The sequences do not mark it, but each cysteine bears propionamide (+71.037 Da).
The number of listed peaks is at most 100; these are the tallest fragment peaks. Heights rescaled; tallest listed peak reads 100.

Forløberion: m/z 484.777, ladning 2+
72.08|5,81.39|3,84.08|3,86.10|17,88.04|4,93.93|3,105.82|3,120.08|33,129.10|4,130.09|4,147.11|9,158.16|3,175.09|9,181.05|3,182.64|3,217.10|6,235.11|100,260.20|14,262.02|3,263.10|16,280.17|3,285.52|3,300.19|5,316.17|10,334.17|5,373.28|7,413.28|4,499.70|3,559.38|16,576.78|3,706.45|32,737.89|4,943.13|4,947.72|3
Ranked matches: {"DFFSVILK": "99%"}
Theoretical neutral mass: 967.5379 Da; Bonds covered: 5 of 7; From protein: Glutathione S-transferase kappa (GSTK1, A0AAA9TW47); Position in protein: 86-93; Taxon: Bos taurus; Measured neutral mass: 967.539 Da
Peak assignments: 72.08 immonium V, 84.08 immonium K-NH3, 86.10 immonium L/I, 88.04 a1, 120.08 immonium F, 129.10 y1-H2O, 130.09 y1-NH3, 147.11 y1, 235.11 a2, 260.20 y2, 263.10 b2, 300.19 internal SVI, 316.17 internal FSV-H2O, 334.17 internal FSV, 373.28 y3, 413.28 internal SVIL, 559.38 y5, 706.45 y6

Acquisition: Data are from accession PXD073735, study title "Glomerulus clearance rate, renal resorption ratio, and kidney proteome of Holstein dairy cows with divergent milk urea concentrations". The specimen is from Bos taurus. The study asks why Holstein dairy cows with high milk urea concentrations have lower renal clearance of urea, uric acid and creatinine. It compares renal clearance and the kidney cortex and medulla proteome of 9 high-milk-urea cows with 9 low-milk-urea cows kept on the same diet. Conditions of this sample: strain: German Holstein; material: kidney cortex and medulla; medium: total mixed ration, 15% crude protein. The proteins underwent trypsin digestion. The mass spectrometer used for acquisition was Q Exactive HF.